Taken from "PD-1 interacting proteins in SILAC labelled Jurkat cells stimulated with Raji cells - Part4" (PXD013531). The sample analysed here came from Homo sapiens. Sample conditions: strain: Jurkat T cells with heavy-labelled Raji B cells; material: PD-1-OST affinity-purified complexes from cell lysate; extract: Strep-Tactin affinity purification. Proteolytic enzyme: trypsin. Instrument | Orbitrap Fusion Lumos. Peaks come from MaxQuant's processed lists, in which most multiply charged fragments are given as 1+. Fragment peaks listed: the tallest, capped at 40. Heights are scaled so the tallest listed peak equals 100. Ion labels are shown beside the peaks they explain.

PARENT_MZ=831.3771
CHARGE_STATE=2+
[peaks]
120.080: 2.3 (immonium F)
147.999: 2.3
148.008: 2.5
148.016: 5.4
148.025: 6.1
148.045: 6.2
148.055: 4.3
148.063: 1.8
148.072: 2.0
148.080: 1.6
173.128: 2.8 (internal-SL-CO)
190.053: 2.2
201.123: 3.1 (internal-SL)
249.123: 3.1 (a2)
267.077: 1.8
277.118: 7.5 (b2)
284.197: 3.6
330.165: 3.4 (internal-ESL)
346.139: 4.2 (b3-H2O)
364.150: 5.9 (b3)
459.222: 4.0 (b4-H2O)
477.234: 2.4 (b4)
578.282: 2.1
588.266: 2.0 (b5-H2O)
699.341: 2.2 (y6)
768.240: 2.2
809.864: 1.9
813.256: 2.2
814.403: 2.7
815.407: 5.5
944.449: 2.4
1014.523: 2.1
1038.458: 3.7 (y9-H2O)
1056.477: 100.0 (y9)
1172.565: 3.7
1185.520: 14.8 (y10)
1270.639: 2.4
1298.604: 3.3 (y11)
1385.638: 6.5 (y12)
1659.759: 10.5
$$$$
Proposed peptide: FESLEPEMNNQASR[Label:13C(6)15N(4)] - 90%
Mods: a heavy SILAC label on R14 | Error: +0.4 ppm | Explained intensity: 69% | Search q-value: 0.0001 | Measured neutral mass: 1660.740 Da | Order taken from the database: F1-E2, P6-M8, N9-R14